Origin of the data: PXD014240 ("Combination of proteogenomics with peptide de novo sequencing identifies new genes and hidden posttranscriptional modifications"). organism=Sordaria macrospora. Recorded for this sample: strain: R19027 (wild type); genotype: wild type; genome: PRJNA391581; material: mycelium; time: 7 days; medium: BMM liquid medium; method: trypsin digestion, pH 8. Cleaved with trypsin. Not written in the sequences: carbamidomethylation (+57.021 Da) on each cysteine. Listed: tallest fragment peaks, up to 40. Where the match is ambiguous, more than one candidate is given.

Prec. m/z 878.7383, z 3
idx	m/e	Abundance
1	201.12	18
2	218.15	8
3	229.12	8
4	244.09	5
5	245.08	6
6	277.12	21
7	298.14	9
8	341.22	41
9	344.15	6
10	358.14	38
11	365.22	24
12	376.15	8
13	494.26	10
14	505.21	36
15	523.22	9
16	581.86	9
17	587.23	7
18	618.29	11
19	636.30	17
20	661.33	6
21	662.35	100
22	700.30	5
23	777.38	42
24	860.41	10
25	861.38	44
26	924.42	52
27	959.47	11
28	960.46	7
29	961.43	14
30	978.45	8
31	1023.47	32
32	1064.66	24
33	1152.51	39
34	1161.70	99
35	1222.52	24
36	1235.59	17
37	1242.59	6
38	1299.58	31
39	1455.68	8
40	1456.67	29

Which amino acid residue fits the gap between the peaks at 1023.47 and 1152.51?
The difference is 129.04, which corresponds to glutamate (E), residue mass 129.04.

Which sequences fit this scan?
EVM(ox)FLNEVEDIFEVM(ox)DPAEFAK (confidence 99%)

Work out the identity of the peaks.
201.12: a(2); 218.15: y(2); 229.12: b(2); 244.09: internal-NE; 245.08: internal-ED; 277.12: internal-FE; 298.14: internal-PAE; 344.15: internal-VED; 358.14: b(3)-H2O; 365.22: y(3); 376.15: b(3); 494.26: y(4); 505.21: b(4)-H2O; 523.22: b(4); 618.29: b(5)-H2O; 636.30: b(5); 662.35: y(6); 777.38: y(7); 860.41: y(8)-CH4SO; 861.38: b(7)-H2O; 924.42: y(8); 959.47: y(9)-CH4SO; 960.46: b(8)-H2O; 961.43: b(8)-NH3; 978.45: b(8); 1023.47: y(9); 1152.51: y(10); 1222.52: b(10); 1235.59: y(11)-CH4SO; 1299.58: y(11)

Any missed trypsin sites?
No missed cleavages.

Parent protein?
Serine/threonine-protein phosphatase 2A 56 kDa regulatory subunit (SMACR_02633, A0A8S9A3A6), residues 437 to 458.